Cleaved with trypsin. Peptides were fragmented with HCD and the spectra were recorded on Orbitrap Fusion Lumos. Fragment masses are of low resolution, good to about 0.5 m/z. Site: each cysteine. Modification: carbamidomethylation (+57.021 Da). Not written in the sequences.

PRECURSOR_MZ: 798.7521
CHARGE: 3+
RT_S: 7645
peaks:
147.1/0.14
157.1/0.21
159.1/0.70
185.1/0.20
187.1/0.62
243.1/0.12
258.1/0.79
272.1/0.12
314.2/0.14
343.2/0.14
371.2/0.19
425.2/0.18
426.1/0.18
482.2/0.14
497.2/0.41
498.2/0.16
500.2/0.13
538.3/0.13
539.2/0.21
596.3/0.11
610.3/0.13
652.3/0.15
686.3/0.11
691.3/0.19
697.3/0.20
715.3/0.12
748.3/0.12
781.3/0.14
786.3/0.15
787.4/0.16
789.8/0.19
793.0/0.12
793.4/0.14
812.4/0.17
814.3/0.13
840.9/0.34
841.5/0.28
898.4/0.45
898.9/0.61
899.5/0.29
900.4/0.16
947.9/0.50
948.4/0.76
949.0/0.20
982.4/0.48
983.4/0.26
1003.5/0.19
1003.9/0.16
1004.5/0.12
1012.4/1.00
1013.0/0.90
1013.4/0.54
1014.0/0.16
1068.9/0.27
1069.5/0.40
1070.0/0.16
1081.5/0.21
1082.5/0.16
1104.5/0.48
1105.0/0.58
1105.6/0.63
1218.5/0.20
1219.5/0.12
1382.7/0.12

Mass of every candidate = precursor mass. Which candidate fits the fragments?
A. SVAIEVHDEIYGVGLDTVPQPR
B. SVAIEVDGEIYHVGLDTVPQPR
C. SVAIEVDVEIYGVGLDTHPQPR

Final answer: B, SVAIEVDGEIYHVGLDTVPQPR. Count of matched b and y ions: 19 for A, 24 for B and 16 for C.

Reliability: 99%
Peaks accounted for: y18^2 (1012.4), b3 (258.1), y17^2 (948.4), a2 (159.1), b2 (187.1), y16^2 (898.9), y20^2 (1105.0), y9 (982.4), y4 (497.2), y19^2 (1069.5), y15^2 (840.9), y9 M+1 (983.4), y1-18 (157.1), y10 (1081.5), y6 (697.3), y11 (1218.5), y18-18^2 (1003.5), y12^2 (691.3), b4 (371.2), y7 (812.4), y10 M+1 (1082.5), y4 M+1 (498.2), b5-18 (482.2), b5 (500.2), y11^2 (610.3), y11 M+1 (1219.5), y13^2 (748.3), y2 (272.1), parent-18^3 (793.0), y5 (596.3), a7 (686.3)